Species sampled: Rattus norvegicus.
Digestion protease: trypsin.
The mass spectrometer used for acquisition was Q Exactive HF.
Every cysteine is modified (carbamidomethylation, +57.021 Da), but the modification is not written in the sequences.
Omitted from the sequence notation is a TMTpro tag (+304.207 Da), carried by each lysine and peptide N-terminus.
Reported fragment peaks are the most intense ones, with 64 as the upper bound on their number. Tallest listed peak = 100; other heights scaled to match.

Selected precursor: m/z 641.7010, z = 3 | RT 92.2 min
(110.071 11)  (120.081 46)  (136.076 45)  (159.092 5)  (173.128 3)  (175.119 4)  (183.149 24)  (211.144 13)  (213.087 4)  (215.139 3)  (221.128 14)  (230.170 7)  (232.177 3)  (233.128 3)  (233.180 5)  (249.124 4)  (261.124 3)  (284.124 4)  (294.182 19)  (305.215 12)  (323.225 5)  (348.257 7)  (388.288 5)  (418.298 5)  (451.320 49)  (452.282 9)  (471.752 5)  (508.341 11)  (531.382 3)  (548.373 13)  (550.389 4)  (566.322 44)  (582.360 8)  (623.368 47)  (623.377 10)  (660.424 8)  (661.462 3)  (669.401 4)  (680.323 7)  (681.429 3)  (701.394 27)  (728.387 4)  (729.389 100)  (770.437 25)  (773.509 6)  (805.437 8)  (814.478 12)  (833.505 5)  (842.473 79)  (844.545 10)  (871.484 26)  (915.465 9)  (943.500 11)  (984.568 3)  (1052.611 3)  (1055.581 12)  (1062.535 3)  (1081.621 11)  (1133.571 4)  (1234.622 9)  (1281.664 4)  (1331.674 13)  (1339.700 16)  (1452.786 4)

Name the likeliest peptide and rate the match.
{"FNYLPITFGDK": "confident"}

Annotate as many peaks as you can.
| m/z | ion |
|---|---|
| 120.081 | immonium F |
| 136.076 | immonium Y |
| 183.149 | internal LP-CO |
| 211.144 | internal LP |
| 215.139 | internal IT |
| 221.128 | internal TF-CO |
| 249.124 | internal TF |
| 305.215 | whole tag |
| 451.320 | y1 |
| 452.282 | b1 |
| 566.322 | b2 |
| 623.368 | y3 |
| 701.394 | a3 |
| 729.389 | b3 |
| 770.437 | y4 |
| 814.478 | a4 |
| 842.473 | b4 |
| 871.484 | y5 |
| 984.568 | y6 |
| 1052.611 | b6 |
| 1081.621 | y7 |

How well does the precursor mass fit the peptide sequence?
+0.7 ppm, based on a calculated m/z of 641.7006.